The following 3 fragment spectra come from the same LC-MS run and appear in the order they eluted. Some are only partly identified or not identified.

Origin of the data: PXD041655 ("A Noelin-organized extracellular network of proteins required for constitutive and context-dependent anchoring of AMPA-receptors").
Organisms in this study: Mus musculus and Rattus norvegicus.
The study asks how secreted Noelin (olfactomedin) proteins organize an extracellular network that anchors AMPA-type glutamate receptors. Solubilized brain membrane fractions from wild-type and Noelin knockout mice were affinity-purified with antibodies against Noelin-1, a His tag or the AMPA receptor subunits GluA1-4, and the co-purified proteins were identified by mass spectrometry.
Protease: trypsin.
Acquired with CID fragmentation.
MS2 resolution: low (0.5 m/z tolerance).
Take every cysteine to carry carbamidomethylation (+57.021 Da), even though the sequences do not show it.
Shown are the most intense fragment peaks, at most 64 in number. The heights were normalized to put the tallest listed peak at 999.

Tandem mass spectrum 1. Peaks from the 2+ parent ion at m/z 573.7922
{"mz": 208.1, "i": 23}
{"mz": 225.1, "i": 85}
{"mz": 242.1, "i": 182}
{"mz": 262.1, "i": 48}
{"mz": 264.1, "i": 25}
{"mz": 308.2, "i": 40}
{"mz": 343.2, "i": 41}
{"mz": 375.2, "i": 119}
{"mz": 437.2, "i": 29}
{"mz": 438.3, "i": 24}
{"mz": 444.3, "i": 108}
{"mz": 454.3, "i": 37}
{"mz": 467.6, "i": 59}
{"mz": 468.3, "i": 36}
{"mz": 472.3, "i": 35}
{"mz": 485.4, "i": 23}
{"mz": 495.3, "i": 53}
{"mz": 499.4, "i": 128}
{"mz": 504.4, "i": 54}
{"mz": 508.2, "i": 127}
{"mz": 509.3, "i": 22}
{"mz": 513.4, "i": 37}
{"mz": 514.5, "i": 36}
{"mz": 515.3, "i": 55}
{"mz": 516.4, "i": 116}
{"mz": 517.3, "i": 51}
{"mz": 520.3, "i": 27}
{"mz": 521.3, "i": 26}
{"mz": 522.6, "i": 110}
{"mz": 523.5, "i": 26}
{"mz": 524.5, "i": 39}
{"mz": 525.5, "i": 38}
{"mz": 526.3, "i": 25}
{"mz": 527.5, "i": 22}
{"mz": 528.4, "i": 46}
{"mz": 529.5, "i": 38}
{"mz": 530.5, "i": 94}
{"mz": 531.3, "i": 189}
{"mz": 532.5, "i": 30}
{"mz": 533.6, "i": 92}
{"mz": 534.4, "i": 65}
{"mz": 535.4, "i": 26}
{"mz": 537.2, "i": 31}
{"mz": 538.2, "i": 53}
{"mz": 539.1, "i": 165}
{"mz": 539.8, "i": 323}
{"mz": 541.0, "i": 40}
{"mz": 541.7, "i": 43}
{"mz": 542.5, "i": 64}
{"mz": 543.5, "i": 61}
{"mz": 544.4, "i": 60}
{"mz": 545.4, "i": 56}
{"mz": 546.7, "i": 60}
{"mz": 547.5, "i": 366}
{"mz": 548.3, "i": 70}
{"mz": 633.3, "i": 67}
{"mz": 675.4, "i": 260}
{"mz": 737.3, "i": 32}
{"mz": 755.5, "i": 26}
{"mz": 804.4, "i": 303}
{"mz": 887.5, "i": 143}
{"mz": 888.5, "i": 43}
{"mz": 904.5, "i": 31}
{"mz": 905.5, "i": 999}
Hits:
  LQTENGELSR (0.98)
Annotated peaks: 262.1 (y2+) | 375.2 (y3+) | 504.4 (y4+) | 675.4 (y6+) | 804.4 (y7+) | 905.5 (y8+) | 242.1 (b2+) | 343.2 (b3+) | 472.3 (b4+) | 887.5 (y8-H2O+) | 508.2 (y9-H2O++) | 225.1 (b2-NH3+) | 454.3 (b4-H2O+) | 444.3 (a4+)

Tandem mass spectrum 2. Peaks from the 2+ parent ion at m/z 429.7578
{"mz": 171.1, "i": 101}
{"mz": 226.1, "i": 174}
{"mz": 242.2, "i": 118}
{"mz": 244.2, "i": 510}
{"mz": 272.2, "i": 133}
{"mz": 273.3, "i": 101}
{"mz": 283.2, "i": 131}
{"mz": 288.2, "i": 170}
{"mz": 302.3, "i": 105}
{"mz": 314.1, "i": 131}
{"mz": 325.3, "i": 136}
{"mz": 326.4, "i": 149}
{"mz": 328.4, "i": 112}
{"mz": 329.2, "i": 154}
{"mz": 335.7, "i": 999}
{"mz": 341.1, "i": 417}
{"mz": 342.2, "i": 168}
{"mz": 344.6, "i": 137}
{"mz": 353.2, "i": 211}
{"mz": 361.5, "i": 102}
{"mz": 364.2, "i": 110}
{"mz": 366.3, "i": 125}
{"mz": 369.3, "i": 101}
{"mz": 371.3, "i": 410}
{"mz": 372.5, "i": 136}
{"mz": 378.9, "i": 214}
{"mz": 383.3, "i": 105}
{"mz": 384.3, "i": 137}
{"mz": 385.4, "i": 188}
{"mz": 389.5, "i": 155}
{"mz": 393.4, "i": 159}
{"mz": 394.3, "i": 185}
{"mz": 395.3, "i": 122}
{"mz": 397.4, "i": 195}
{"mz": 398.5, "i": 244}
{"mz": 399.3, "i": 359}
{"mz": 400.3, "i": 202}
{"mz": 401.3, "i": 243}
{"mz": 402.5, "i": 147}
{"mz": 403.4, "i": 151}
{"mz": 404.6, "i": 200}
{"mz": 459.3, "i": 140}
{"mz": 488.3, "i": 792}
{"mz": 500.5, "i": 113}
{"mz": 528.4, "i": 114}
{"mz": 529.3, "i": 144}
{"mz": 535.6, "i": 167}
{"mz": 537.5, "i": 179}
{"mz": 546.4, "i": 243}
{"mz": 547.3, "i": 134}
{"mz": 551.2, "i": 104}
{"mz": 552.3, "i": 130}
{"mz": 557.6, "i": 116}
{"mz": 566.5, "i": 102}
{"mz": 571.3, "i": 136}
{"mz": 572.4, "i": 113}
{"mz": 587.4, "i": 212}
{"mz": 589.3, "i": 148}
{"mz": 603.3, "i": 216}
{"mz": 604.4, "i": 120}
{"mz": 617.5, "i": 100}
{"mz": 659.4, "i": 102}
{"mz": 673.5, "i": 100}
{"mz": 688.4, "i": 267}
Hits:
  QLESLIR (0.35)
  AVAAAAGSLK (0.20)
  something else (0.45)
More than one sequence is compatible with the scan.
Annotated peaks, assuming the first: 288.2 (y2+) | 401.3 (y3+) | 488.3 (y4+) | 617.5 (y5+) | 242.2 (b2+) | 371.3 (b3+) | 571.3 (b5+) | 383.3 (y3-H2O+) | 353.2 (b3-H2O+)

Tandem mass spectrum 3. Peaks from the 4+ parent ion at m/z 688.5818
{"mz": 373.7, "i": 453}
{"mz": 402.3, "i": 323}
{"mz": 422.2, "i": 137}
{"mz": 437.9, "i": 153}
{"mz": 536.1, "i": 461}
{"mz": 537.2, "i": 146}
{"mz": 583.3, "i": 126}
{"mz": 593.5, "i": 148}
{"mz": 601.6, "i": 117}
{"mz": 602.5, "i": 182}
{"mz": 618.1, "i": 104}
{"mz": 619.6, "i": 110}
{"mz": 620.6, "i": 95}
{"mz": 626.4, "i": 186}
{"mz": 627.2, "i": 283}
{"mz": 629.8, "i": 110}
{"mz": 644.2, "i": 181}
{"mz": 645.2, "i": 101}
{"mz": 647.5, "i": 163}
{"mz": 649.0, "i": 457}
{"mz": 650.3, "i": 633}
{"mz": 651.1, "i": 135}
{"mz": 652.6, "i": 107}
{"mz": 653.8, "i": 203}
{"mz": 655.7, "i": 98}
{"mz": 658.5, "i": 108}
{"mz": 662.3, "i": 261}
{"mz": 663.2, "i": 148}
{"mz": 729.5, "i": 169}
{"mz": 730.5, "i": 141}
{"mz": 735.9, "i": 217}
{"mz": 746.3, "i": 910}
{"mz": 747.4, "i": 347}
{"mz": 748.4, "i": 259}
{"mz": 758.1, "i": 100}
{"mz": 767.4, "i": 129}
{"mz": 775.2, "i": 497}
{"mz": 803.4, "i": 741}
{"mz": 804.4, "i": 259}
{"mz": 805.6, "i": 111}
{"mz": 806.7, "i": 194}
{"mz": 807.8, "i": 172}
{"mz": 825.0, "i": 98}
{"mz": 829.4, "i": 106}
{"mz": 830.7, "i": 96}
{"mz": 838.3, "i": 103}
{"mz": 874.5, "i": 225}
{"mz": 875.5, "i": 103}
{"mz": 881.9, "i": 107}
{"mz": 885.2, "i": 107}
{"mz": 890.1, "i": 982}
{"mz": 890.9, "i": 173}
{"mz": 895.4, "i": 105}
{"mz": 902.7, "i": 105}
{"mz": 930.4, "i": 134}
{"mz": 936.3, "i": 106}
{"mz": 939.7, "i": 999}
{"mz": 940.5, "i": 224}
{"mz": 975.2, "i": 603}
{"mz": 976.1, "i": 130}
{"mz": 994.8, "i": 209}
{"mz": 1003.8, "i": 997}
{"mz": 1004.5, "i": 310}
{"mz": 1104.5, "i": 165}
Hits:
  TTESEAEGPSDVPRPGPAVAGPLNSCR (0.99)
Annotated peaks: 422.2 (y3+) | 536.1 (y4+) | 746.3 (y6+) | 373.7 (y6++) | 803.4 (y7+) | 402.3 (y7++) | 874.5 (y8+) | 437.9 (y8++) | 775.2 (y15++) | 881.9 (y17++) | 1104.5 (b11+) | 651.1 (b13++) | 890.1 (b18++) | 939.7 (b19++) | 975.2 (b20++) | 1003.8 (b21++) | 537.2 (y4+ 13C) | 747.4 (y6+ 13C) | 804.4 (y7+ 13C) | 875.5 (y8+ 13C)